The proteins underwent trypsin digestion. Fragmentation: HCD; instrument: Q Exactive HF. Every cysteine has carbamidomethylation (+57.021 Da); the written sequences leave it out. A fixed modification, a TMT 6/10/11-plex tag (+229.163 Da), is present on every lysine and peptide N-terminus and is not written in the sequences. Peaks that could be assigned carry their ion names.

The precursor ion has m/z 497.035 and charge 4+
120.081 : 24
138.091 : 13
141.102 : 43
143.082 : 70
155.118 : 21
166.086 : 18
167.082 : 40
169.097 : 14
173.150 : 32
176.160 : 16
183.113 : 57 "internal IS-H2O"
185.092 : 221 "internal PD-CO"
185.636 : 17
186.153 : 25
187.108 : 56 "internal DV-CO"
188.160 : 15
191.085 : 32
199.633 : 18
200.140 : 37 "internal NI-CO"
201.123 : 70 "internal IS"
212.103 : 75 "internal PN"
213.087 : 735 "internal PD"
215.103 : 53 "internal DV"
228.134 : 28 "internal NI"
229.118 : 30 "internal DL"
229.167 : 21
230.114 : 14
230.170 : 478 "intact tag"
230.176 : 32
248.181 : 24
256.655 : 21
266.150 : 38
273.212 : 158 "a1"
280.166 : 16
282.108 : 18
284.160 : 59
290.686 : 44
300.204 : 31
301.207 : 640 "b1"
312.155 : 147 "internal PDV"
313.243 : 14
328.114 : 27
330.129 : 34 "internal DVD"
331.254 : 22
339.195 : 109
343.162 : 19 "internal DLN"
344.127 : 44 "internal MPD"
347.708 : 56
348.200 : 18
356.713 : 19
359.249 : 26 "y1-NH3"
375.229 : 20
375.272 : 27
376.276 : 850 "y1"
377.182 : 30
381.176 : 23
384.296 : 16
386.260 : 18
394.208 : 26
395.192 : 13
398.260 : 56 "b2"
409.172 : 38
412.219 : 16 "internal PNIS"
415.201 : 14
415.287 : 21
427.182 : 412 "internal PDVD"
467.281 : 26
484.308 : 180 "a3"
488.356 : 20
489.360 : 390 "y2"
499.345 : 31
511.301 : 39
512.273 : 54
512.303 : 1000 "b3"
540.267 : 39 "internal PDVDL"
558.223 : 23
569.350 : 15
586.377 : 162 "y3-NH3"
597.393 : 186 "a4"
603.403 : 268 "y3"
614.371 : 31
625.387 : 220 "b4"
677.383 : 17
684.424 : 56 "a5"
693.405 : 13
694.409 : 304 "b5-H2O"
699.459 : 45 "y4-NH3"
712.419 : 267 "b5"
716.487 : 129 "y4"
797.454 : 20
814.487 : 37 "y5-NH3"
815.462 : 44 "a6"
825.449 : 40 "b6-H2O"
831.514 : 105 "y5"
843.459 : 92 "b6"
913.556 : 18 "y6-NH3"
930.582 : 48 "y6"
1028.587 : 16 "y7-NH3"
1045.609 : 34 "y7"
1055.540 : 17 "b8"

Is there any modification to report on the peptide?
Negative.

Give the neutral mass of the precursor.
1984.111 Da [(m/z − 1.00728) × 4].

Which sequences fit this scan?
APNISMPDVDLNLK
Estimated probability: 0.99

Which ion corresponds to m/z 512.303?
m/z 512.303 = b3; the first 3 residues (APN), charge 1+.

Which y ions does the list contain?
y1, y2, y3, y4, y5, y6 and y7.

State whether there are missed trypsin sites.
No, none.

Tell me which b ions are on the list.
b1, b2, b3, b4, b5, b6 and b8.